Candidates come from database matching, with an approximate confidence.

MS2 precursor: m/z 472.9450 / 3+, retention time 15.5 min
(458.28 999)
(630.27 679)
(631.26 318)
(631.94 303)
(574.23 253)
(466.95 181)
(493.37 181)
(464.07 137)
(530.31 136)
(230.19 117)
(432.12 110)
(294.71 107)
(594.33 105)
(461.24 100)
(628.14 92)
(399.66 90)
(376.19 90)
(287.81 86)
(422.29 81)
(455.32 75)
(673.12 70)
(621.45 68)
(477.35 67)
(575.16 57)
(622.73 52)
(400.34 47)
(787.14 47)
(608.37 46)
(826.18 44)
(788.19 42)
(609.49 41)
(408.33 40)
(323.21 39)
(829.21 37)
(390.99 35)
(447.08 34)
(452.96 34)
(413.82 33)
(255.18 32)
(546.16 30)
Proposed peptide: (tmt)-SDRGPTPTK(tmt), confident
PTMs: a TMT 6/10/11-plex tag on the N-terminus and a TMT 6/10/11-plex tag on K9
Chemical formula: C55[13C]8H107N15[15N]2O19
Precursor error: -0.5 ppm
Bonds covered: 5 of 8
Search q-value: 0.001
Source protein: Signal-induced proliferation-associated 1-like protein 1 (Sipa1l1, Q8C0T5)
Protein positions: 234-242
Precursor neutral mass: 1415.813 Da
Fragment annotation: 287.81: y3++ | 294.71: b3++ | 376.19: y1 | 422.29: b6++ | 432.12: b2 | 466.95: p-H2O+++ | 477.35: y2 | 493.37: y7++ | 574.23: y3 | 575.16: y3 M+1

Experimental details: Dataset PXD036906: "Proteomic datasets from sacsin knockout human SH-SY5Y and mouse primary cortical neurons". The specimen is from Mus musculus. Digestion protease: trypsin. MS/MS fragmentation: CID. Low-resolution MS/MS; allow 0.5 m/z on fragment masses.